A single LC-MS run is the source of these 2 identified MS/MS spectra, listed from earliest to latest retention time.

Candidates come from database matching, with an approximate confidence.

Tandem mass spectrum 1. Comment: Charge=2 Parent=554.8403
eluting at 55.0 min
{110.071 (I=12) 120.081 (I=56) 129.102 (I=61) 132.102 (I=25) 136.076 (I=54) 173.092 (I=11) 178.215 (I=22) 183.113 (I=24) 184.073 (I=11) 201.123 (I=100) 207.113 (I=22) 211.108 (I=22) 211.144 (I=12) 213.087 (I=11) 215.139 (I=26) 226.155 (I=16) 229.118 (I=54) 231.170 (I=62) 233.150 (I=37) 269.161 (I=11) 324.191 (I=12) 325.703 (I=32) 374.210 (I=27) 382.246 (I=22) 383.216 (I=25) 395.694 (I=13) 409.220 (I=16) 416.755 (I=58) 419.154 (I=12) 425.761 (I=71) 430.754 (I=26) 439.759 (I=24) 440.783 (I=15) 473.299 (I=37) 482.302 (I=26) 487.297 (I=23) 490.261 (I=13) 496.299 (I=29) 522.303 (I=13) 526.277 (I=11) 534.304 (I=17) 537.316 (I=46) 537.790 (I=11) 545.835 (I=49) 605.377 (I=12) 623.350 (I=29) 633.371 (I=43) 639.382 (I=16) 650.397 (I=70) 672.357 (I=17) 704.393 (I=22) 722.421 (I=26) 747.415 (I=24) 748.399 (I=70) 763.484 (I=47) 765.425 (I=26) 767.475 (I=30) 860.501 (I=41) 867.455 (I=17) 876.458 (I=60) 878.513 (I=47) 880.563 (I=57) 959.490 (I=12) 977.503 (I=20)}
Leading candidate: EVLKTHGLLV (confidence 98%)
Precursor error: +0.8 ppm
Backbone bonds with an ion: 6 of 9
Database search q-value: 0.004
Fragment matches:
y2+	231.17
y6+	639.38
y7+	767.48
y8+	880.56
y8++	440.78
b2+	229.12
b7+	765.43
b7++	383.22
b8+	878.51
b8++	439.76
b9++	496.30
b2-H2O+	211.11
b3-H2O+	324.19
b7-H2O+	747.42
b7-NH3+	748.40
b7-H2O++	374.21
b8-H2O+	860.50
b8-H2O++	430.75
b9-H2O++	487.30
a2+	201.12
precursor-H2O++	545.84
THGL internal	409.22
imm H	110.07

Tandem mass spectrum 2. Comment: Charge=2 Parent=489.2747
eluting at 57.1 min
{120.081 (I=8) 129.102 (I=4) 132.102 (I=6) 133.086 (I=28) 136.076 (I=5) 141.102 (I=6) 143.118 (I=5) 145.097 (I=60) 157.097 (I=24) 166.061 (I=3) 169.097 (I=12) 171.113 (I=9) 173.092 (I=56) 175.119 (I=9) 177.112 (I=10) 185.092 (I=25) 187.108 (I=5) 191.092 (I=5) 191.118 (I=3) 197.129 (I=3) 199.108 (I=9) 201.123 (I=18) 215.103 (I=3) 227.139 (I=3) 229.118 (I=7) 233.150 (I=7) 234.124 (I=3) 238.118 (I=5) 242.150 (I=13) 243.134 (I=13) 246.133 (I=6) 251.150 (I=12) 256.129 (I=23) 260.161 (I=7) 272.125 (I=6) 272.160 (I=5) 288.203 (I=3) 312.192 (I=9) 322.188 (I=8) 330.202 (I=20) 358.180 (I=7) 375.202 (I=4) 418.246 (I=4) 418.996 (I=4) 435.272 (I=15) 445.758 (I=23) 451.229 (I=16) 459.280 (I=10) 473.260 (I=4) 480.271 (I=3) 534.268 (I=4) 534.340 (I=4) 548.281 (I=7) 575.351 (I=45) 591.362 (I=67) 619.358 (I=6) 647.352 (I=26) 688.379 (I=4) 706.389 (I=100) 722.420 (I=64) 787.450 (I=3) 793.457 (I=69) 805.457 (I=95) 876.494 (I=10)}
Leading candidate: TAVDGVFIR (confidence 99%)
Precursor error: +0.7 ppm
Backbone bonds with an ion: 8 of 8
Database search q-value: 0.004
Fragment matches:
y1+	175.12
y2+	288.20
y3+	435.27
y4+	534.34
y5+	591.36
y6+	706.39
y7+	805.46
y8+	876.49
b2+	173.09
b3+	272.16
y3-NH3+	418.25
y6-H2O+	688.38
y7-H2O+	787.45
a2+	145.10
precursor-H2O++	480.27
GV-CO internal	129.10
AV-CO internal	143.12
GV internal	157.10
AV internal	171.11
VD-CO internal	187.11
VD internal	215.10
VDG internal	272.13
imm F	120.08
Probable second peptide in the scan: LHAEPVPTL (2+), giving y1+ 132.10, y2+ 233.15, b2+ 251.15, b3+ 322.19, y3+ 330.20, b4+ 451.23, b5+ 548.28, b6+ 647.35

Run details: The origin of the sample is Homo sapiens. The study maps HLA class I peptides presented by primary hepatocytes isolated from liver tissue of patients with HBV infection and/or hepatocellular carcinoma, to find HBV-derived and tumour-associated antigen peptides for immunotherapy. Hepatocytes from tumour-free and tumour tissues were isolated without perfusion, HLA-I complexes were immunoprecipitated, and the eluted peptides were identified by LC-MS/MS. Recorded for this sample: extract: HLA-I bound peptides (immunoprecipitation). The peptides were not produced by a protease digestion step. Mass spectrometer Orbitrap Fusion Lumos, fragmentation HCD.